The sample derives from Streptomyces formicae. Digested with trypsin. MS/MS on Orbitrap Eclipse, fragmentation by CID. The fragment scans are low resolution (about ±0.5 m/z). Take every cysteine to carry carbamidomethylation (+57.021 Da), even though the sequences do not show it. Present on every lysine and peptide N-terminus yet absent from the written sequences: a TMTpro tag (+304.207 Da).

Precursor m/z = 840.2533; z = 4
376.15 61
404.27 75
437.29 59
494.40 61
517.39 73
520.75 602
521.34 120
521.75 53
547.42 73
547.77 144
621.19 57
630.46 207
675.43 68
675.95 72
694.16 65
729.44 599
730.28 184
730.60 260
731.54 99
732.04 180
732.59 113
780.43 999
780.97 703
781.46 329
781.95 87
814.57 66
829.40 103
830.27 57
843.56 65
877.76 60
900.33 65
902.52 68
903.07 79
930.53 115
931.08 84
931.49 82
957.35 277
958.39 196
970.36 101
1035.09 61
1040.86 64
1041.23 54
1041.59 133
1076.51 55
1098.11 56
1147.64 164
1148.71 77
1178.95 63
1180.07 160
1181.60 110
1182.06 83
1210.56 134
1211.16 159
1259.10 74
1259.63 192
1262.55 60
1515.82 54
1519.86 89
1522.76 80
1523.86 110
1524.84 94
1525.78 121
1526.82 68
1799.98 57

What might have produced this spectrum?
VLIVIPPELGYGDQPPQGSPIKK, probability 99%

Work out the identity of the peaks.
376.15 = a1, 404.27 = b1, 517.39 = b2, 547.77 = y4 2+, 630.46 = b3, 694.16 = y14 3+, 729.44 = b4, 730.28 = b4 isotope, 732.04 = y15 3+ or y8 2+, 780.43 = y9 2+, 814.57 = a5, 900.33 = b14 2+, 902.52 = y11 2+, 930.53 = y12 2+, 1040.86 = y14 2+, 1147.64 = b8-H2O, 1148.71 = b8-H2O isotope, 1181.60 = b20 2+, 1210.56 = y17 2+, 1259.10 = y18 2+